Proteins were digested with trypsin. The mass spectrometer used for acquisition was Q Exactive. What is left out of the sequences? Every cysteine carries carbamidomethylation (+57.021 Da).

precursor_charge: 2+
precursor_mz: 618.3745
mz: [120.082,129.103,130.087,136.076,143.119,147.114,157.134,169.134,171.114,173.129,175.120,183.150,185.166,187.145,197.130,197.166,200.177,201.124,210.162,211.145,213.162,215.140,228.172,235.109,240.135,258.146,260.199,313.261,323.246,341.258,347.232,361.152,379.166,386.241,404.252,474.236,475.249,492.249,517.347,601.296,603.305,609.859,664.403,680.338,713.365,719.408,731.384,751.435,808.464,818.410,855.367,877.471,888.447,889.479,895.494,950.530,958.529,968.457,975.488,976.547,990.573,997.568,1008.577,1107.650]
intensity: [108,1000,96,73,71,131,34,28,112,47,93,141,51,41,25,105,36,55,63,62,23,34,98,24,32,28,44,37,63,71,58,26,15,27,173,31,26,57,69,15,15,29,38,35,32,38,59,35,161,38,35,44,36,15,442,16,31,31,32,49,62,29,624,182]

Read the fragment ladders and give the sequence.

Given a precursor m/z of 618.3745 and a charge of 2+, the neutral mass equals 1234.734 Da.

For the y series, read from the C-terminus and start from water plus a proton (19.018):
y1 147.114: +128.096 = K
y2 260.199: +113.085 = L/I
y3 347.232: +87.033 = S
y4 404.252: +57.020 = G
y6 664.403: +260.151 = a gap, perhaps F + L/I
y7 751.435: +87.032 = S
y8 808.464: +57.029 = G
y9 895.494: +87.030 = S
y10 1008.577: +113.083 = L/I
y11 1107.650: +99.073 = V
What is left from the last y ion to MH+: 128.09 = K

Reading the b ions from the N-terminus, with a proton (1.007) as the start:
b2 228.172: +227.165 = a gap, perhaps K + V
b3 341.258: +113.086 = L/I
b? 719.408: +378.150 = a gap that this step does not resolve
b? 976.547: +257.139 = a gap, perhaps E + K, or R + T
Delta mass, final b ion to full peptide (MH+ minus water): 241.18 = a gap, perhaps K + L/I

The complement of y 664.403 lies 147.06 from b 719.408: F
The complement of y 404.252 lies 113.09 from b 719.408: L/I

The peptide in the match is KVISGSFIGSIK, at 1234.729 Da by calculation. The masses do not tell L from I, so that choice is not read from the ladders.

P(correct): 0.99
Assigned peaks:
y1: 147.114
y2: 260.199
y3: 347.232
y4: 404.252
y6: 664.403
y7: 751.435
y8: 808.464
y9: 895.494
y10: 1008.577
y11: 1107.650
b2: 228.172
b3: 341.258
b7: 719.408
b10: 976.547
y1-H2O: 129.103
y1-NH3: 130.087
y4-H2O: 386.241
y9-H2O: 877.471
y10-H2O: 990.573
b2-H2O: 210.162
b2-NH3: 211.145
b3-H2O: 323.246
b10-H2O: 958.529
a2: 200.177
a3: 313.261
parent-NH3++: 609.859
int IG-CO: 143.119
int IG: 171.114
int IS-CO: 173.129
int VI-CO: 185.166
int IS: 201.124
int VI: 213.162
int SF: 235.109
int ISG-H2O: 240.135
int ISG: 258.146
int SGSF: 379.166
imm(F): 120.082